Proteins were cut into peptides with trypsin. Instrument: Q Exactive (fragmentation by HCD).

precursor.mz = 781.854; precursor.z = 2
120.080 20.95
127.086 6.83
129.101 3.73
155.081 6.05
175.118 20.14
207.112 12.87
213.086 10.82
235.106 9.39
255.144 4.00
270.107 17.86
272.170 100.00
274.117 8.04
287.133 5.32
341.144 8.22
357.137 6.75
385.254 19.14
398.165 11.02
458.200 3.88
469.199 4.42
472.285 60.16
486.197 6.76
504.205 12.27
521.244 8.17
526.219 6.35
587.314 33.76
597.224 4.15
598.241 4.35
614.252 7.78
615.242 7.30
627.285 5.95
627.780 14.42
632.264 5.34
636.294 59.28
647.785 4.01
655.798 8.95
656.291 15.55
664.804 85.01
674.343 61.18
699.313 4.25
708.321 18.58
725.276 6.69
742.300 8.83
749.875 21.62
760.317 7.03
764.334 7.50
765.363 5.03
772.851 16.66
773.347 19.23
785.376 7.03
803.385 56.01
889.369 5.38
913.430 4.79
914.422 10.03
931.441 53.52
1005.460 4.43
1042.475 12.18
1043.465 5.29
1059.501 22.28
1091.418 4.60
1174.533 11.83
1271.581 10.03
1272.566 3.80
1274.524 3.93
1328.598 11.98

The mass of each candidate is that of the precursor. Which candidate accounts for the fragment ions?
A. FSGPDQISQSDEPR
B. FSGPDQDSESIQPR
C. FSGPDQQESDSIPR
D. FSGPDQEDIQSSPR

Answer: C
Matched b and y ions by option: 13 for A, 13 for B, 21 for C and 13 for D.

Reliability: 99%
Peak identities: 175.12 is y(1); 272.17 is y(2); 385.25 is y(3); 472.29 is y(4); 587.31 is y(5); 674.34 is y(6); 803.39 is y(7); 931.44 is y(8); 1059.50 is y(9); 1174.53 is y(10); 1271.58 is y(11); 636.29 is y(11)++; 1328.60 is y(12); 664.80 is y(12)++; 708.32 is y(13)++; 235.11 is b(2); 504.21 is b(5); 632.26 is b(6); 760.32 is b(7); 889.37 is b(8); 1091.42 is b(10); 255.14 is y(2)-NH3; 785.38 is y(7)-H2O; 913.43 is y(8)-H2O; 914.42 is y(8)-NH3; 1042.48 is y(9)-NH3; 521.24 is y(9)-H2O++; 627.29 is y(11)-H2O++; 627.78 is y(11)-NH3++; 655.80 is y(12)-H2O++; 656.29 is y(12)-NH3++; 699.31 is y(13)-H2O++; 274.12 is b(3)-H2O; 486.20 is b(5)-H2O; 614.25 is b(6)-H2O; 615.24 is b(6)-NH3; 207.11 is a(2); 772.85 is precursor-H2O++; 773.35 is precursor-NH3++; 127.09 is internal-GP-CO; 155.08 is internal-GP; 213.09 is internal-PD; 270.11 is internal-GPD; 341.14 is internal-PDQ; 357.14 is internal-SGPD; 398.17 is internal-GPDQ; 469.20 is internal-PDQQ; 598.24 is internal-PDQQE; 120.08 is immonium F